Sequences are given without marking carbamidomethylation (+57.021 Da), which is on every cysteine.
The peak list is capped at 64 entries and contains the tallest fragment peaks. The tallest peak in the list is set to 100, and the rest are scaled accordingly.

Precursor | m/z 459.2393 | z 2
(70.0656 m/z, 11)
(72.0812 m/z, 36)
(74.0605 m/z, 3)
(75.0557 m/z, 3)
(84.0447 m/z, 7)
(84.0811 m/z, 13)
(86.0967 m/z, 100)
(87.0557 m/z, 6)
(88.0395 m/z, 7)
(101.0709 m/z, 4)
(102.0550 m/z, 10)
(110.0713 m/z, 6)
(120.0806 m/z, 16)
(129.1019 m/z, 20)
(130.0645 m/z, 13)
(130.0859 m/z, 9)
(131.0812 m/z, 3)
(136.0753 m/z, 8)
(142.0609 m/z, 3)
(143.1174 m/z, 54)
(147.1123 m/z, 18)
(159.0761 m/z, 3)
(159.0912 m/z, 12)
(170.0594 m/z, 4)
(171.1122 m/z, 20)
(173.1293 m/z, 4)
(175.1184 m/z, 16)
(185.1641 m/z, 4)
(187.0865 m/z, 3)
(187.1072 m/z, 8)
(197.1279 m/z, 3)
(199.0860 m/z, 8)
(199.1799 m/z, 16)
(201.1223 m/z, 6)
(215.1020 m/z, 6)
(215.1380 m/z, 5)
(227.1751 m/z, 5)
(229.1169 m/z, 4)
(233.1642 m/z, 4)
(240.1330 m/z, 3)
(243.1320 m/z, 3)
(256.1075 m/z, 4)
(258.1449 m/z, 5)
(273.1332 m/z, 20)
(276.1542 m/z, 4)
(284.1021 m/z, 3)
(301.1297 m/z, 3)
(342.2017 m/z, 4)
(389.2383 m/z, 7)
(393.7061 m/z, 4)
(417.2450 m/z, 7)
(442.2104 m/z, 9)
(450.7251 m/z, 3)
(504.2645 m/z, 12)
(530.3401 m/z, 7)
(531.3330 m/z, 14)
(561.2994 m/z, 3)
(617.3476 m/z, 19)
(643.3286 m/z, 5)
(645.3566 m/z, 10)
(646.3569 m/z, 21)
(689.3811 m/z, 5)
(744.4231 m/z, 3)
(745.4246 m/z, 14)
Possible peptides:
1. NWLDLEK (99%)
Modifications: none | Theoretical neutral mass: 916.4654 Da
Peak identities: 86.0967 (imm L/I); 273.1332 (a2); 129.1019 (y1-H2O); 617.3476 (y5); 147.1123 (y1); 84.0811 (imm K-NH3); 504.2645 (y4); 159.0912 (imm W); 102.0550 (imm E); 130.0859 (y1-NH3); 88.0395 (imm D); 84.0447 (imm E-H2O); 389.2383 (y3); 87.0557 (a1); 258.1449 (y2-H2O); 276.1542 (y2); 342.2017 (int(LDL)); 393.7061 (y6-NH3++); 301.1297 (b2); 450.7251 (precursor-NH3++); 284.1021 (b2-NH3)

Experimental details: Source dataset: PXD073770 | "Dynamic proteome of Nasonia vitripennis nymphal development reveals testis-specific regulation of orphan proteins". The analysed material came from Nasonia vitripennis. Proteins were subjected to digestion with trypsin. The instrument used was Q Exactive HF.